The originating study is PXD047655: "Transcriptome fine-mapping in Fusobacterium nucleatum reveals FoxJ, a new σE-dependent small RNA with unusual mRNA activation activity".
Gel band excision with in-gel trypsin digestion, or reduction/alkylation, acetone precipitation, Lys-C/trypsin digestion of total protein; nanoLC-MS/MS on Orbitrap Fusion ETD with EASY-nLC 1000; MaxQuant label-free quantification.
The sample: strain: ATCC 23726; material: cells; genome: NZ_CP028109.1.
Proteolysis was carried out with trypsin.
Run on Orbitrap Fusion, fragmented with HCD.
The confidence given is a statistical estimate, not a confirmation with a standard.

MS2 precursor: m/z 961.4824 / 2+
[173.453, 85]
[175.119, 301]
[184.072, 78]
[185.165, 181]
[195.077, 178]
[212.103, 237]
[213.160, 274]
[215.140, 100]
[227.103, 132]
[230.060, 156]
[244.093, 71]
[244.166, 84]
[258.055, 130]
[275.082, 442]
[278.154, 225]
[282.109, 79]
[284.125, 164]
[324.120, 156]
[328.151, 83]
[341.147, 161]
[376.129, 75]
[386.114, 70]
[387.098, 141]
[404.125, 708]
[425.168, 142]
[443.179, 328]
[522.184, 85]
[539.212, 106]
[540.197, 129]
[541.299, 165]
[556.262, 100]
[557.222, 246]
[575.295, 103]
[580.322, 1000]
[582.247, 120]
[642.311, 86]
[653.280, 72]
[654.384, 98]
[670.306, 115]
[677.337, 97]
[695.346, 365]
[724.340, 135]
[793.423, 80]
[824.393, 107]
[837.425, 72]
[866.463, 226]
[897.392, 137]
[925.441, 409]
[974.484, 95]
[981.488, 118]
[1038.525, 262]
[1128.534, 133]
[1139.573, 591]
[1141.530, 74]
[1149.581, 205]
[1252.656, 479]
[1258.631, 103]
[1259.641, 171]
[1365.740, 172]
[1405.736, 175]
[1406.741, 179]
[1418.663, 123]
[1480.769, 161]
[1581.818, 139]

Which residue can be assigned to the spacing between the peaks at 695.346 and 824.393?
gap=129.047; residue=glutamate (E); residue mass=129.043

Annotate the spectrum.
175.119 y1 +R | 580.322 y5 | 695.346 y6 +N(deam) | 824.393 y7 +E | 925.441 y8 +T | 1038.525 y9 +I | 1139.573 y10 +T | 1252.656 y11 +L | 1365.740 y12 +I | 1480.769 y13 +D | 1581.818 y14 +T | 212.103 b2 +NP | 341.147 b3 +E | 557.222 b5 +TD | 670.306 b6 +I | 195.077 b2-NH3 | 324.120 b3-NH3 | 425.168 b4-NH3 | 539.212 b5-H2O | 540.197 b5-NH3 | 653.280 b6-NH3 | 642.311 a6 | 215.140 internal LT | 227.103 internal PE | 328.151 internal PET | 443.179 internal PETD | 556.262 internal PETDI

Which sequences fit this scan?
NPETDILTITEN(deam)GYGKR
Estimated probability: 99%
Not ruled out: n/a

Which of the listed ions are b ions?
b2, b3, b5 and b6.